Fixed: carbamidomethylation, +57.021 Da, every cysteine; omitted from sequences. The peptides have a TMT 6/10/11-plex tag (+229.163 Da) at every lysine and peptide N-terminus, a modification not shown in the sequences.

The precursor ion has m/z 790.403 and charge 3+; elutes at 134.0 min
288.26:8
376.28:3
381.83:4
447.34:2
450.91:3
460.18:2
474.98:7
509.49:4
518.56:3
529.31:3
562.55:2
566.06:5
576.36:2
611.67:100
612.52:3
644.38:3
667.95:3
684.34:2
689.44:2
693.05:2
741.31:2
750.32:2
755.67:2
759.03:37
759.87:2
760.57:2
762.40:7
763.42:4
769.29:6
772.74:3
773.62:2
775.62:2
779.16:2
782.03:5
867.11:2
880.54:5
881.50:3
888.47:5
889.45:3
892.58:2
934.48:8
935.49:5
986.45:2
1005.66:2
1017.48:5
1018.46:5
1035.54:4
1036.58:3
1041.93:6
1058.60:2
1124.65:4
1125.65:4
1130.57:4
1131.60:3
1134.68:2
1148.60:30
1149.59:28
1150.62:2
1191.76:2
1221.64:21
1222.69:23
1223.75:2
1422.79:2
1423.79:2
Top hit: EM(ox)QQWSIPPFPVSGHDIR
Chance of being right: 90%
Modified residues: oxidation on M2 | Formula: C104[13C]4H162N27[15N]O30S | Calculated mass: 2368.1837 Da | Matched intensity: 48% | Bond coverage: 7 of 17 | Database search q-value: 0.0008 | Source protein: CCA tRNA nucleotidyltransferase 1, mitochondrial (TRNT1, Q96Q11) | Residues: 377-394 | Protein's organism: Homo sapiens | Observed mass: 2368.187 Da | Order not fixed by the main ion series: E1-Q4, W5-S6, P9-F10, P11-V12, S13-D16, I17-R18
Matched peaks:
288.26  y2
611.67  y11(2+)
667.95  y12(2+)
684.34  y6
762.40  b4
763.42  b4 isotope
880.54  y8
881.50  y8 isotope
1017.48  b6-H2O
1018.46  b6-NH3
1035.54  b6
1036.58  b6 isotope
1124.65  y10
1130.57  b7-H2O
1148.60  b7
1221.64  y11

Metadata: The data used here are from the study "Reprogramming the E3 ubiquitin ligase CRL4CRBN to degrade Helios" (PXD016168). Organism(s): Homo sapiens. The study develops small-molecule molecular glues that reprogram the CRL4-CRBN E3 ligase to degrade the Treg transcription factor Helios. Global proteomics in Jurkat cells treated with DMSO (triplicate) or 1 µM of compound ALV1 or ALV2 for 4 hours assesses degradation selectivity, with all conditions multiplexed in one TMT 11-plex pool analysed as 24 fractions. Sample details: run type: fraction series; strain: Jurkat; material: cells; health: T-cell acute lymphoblastic leukemia cell line; time: 4 hours; tmt channels: vehicle (DMSO) x3, ALV1 1 µM, ALV2 1 µM; fraction: 9. Proteins were cut into peptides with trypsin. MS instrument: Orbitrap Fusion Lumos | fragmentation: CID. Expect fragment mass errors of up to 0.5 m/z.